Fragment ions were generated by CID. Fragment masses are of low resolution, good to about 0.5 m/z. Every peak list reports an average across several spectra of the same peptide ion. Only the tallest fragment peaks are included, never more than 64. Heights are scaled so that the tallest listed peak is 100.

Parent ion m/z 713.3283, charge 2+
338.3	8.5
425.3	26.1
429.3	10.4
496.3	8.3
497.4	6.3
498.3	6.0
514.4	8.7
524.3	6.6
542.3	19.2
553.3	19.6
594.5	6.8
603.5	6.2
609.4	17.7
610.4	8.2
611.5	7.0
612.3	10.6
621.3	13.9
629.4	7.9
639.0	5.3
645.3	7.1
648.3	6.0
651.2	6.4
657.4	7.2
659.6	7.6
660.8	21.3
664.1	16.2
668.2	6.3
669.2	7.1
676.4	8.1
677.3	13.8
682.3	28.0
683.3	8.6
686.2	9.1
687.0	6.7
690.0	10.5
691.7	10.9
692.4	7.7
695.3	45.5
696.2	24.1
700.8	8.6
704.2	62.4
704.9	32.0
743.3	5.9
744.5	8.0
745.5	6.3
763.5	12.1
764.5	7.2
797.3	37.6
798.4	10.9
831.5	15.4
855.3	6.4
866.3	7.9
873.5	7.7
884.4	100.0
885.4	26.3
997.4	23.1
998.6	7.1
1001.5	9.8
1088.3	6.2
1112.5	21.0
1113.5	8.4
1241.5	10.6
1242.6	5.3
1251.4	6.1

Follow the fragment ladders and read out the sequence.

The uncharged mass of the precursor at m/z 713.3283 (2+) is 1424.642 Da.

y series | from C-terminus | start H2O + H+ (19.018):
y2 338.3: +319.3 = possibly R + Y (order not shown)
y3 425.3: +87.0 = S
y4 553.3: +128.0 = K/Q
y5 682.3: +129.0 = E
y6 797.3: +115.0 = D
y7 884.4: +87.1 = S
y8 997.4: +113.0 = L/I
y9 1112.5: +115.1 = D
y10 1241.5: +129.0 = E
Difference between MH+ and the last y ion: 184.1 = possibly A + L/I, or P + S (order not shown)

b ladder (N-terminus first), start = proton (1.007):
b 429.3: +428.3 = an unassigned stretch
b 542.3: +113.0 = L/I
b 629.4: +87.1 = S
b 744.5: +115.1 = D
b 873.5: +129.0 = E
b 1001.5: +128.0 = K/Q
Gap between the last b ion and the whole peptide (MH+, less water): 406.1 = an unassigned stretch

That gives [gap 184.1]EDLSDE(K/Q)S[gap 319.3]; these steps do not settle the rest. Any L could be I.

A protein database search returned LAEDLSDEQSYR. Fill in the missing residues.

- LA: calculated 184.121, observed 184.1
- YR: calculated 319.164, observed 319.3
The whole peptide comes to 1424.642 Da, against 1424.642 measured.

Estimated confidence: firm, 99%
Annotation: 884.4 [y7] | 704.2 [p-H2O++] | 797.3 [y6] | 682.3 [y5] | 885.4 [y7 iso1] | 425.3 [y3] | 997.4 [y8] | 1112.5 [y9] | 553.3 [y4] | 542.3 [b5] | 621.3 [y10++] | 798.4 [y6 iso1] | 1241.5 [y10] | 612.3 [y10-H2O++ or b6-NH3] | 429.3 [b4] | 1001.5 [b9] | 514.4 [a5] | 683.3 [y5 iso1] | 338.3 [y2] | 1113.5 [y9 iso1] | 744.5 [b7] | 629.4 [b6] | 866.3 [y7-H2O] | 873.5 [b8] | 998.6 [y8 iso1] | 524.3 [b5-H2O] | 855.3 [b8-H2O] | 1242.6 [y10 iso1]